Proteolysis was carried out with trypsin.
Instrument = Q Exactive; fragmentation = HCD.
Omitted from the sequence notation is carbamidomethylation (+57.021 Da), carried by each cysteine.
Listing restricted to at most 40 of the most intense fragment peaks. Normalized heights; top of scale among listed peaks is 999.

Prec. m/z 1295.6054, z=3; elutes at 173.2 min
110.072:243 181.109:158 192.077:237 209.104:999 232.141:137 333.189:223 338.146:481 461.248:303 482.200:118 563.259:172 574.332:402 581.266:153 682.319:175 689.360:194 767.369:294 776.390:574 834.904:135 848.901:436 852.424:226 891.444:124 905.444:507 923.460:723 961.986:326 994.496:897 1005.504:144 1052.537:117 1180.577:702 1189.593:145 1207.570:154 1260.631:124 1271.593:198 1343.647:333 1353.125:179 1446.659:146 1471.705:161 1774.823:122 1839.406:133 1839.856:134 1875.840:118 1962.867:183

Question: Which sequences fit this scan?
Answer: AHEGSVTGLSLHATGDYLLSSSDDQYWAFSDIQTGR
Chance of being right: 99%

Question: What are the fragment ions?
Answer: {"110.072": "imm H", "181.109": "a2", "209.104": "b2", "232.141": "y2", "333.189": "y3", "338.146": "b3", "461.248": "y4", "482.200": "b5", "563.259": "b6-H2O", "574.332": "y5", "581.266": "b6", "682.319": "b7", "689.360": "y6", "767.369": "b16++", "776.390": "y7", "848.901": "b17++", "852.424": "b9", "905.444": "b18++", "923.460": "y8", "961.986": "b19++", "994.496": "y9", "1005.504": "b20++", "1052.537": "b11", "1180.577": "y10", "1189.593": "b12", "1207.570": "b24++", "1260.631": "b13", "1271.593": "b25++", "1343.647": "y11", "1353.125": "b26++", "1471.705": "y12", "1962.867": "y17"}

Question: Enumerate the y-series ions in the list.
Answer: y2, y3, y4, y5, y6, y7, y8, y9, y10, y11, y12 and y17.